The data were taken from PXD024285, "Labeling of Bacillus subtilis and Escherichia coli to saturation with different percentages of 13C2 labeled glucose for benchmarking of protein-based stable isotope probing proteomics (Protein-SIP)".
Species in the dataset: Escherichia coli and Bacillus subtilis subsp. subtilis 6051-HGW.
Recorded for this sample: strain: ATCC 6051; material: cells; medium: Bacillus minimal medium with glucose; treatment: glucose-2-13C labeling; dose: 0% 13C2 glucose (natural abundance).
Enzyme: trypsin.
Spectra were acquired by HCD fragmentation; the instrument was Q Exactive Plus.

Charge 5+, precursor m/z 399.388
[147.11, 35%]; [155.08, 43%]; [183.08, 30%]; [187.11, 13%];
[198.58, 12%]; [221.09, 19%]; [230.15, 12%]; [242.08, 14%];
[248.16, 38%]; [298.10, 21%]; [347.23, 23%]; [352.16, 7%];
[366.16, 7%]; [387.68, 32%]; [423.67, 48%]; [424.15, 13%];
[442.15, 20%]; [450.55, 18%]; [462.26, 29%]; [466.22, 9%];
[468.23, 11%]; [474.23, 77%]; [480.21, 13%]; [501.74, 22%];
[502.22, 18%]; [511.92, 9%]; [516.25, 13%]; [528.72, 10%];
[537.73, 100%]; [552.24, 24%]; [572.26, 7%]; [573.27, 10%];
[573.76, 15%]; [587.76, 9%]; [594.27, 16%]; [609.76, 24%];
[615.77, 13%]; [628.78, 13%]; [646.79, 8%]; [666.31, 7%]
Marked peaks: 147.11 y1 | 183.08 b2-H2O | 230.15 y2-H2O | 248.16 y2 | 298.10 b3-H2O | 347.23 y3 | 442.15 b5-H2O | 450.55 y12³⁺ | 462.26 y4 | 474.23 y13³⁺ | 511.92 y14³⁺ | 666.31 y12-H2O²⁺
Candidate sequences:
  EADGSIAALHSVNDLDVTK plus a calcium ion in place of two protons (+37.947 Da), site not determined: 40%
Observed mass: 1991.904 Da